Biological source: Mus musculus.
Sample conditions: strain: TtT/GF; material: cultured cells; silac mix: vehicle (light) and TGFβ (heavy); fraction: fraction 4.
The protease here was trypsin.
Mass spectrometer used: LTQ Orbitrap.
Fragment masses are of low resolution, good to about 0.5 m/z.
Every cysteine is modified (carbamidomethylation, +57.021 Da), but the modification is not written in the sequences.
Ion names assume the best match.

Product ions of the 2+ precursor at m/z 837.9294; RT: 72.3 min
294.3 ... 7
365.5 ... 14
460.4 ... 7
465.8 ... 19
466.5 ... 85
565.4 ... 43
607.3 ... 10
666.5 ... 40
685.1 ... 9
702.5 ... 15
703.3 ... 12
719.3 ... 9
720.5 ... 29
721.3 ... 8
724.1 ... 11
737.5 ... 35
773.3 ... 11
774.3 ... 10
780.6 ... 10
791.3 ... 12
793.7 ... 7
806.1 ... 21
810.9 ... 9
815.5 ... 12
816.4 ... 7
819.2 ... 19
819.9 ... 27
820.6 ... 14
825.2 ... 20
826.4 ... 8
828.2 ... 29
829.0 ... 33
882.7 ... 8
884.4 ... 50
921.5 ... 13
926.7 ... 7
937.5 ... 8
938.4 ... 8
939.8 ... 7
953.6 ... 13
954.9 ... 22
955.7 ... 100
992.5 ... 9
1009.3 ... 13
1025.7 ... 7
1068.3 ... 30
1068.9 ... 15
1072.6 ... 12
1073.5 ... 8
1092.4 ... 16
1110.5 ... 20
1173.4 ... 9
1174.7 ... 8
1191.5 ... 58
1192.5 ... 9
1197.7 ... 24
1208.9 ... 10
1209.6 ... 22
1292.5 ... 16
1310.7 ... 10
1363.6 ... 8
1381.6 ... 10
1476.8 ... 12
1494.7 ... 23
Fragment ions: 294.3 = y2; 365.5 = y3; 466.5 = y4; 565.4 = y5; 666.5 = y6; 737.5 = y7; 884.4 = y8; 955.7 = y9; 1197.7 = y11; 607.3 = b5; 791.3 = b7; 938.4 = b8; 1009.3 = b9; 1110.5 = b10; 1209.6 = b11; 1310.7 = b12; 1381.6 = b13; 1494.7 = b14; 937.5 = y9-H2O; 460.4 = b4-H2O; 702.5 = b6-H2O; 773.3 = b7-H2O; 921.5 = b8-NH3; 992.5 = b9-NH3; 1092.4 = b10-H2O; 1191.5 = b11-H2O; 1292.5 = b12-H2O; 1363.6 = b13-H2O; 1476.8 = b14-H2O; 720.5 = b6 or y7-NH3; 829.0 = prec-H2O++
Peptide candidates:
  FSNEEIAM[+15.9949]ATVTALR[+6.0201] (0.99)
Molecular formula: C65[13C]6H117N19O25S
Backbone bonds with an ion: 11 of 14
Neutral mass: 1673.844 Da
Order taken from the database: F1-E4